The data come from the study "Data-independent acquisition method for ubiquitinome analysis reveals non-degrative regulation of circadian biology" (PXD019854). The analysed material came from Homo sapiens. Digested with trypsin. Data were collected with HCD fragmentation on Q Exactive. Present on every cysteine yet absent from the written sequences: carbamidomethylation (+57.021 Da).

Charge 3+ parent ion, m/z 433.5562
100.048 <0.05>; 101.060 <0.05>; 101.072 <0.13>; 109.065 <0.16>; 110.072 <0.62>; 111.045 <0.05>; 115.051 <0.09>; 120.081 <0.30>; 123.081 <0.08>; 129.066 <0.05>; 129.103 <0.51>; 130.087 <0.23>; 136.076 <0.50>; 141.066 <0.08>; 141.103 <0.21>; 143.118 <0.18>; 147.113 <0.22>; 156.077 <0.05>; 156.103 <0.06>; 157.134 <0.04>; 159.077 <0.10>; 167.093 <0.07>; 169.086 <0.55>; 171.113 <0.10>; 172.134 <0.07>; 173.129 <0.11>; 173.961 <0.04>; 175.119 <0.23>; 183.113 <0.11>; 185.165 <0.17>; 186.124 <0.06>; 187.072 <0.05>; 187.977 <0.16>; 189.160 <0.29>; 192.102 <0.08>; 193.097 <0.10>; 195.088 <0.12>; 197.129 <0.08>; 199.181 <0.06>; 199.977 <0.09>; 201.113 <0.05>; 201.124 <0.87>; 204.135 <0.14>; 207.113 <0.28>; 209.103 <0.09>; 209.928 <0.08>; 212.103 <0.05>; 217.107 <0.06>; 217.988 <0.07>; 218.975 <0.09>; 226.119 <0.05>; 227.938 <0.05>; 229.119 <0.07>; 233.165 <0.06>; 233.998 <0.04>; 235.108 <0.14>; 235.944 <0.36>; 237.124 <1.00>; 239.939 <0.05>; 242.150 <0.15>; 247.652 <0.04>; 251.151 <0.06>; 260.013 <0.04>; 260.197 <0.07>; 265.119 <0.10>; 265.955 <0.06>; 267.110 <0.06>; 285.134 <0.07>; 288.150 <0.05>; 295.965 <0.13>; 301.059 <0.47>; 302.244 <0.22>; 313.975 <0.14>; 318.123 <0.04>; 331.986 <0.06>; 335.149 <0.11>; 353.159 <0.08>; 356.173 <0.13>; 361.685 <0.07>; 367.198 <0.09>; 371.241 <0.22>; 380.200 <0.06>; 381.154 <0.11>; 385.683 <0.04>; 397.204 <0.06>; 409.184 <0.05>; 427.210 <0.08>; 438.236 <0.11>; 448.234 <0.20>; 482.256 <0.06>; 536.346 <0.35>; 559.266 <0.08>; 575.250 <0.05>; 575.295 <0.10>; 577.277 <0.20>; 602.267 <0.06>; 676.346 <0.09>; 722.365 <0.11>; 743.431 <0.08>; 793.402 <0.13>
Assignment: TYAGLAFHAYGK (confidence 99%)
Precursor error: +1.0 ppm | Intensity explained: 33% | Cleavages seen: 9 of 11 | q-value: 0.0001 | Source protein: Solute carrier family 38 member 10 (SLC38A10, Q9HBR0) | Position in protein: 68-79 | Organism: Homo sapiens | Order taken from the database: T1-Y2, G4-L5
Ion assignments:
237.124 a2
110.072 imm. H
129.103 y1-H2O
136.076 imm. Y
120.081 imm. F
130.087 y1-NH3
147.113 y1
242.150 internal-AGL
204.135 y2
793.402 y7
356.173 internal-AFH
722.365 y6
438.236 y4
265.119 b2
575.295 y5
367.198 y3
427.210 internal-AFHA
361.685 y6^2
186.124 y2-H2O
397.204 y7^2
482.256 y9^2
288.150 y5^2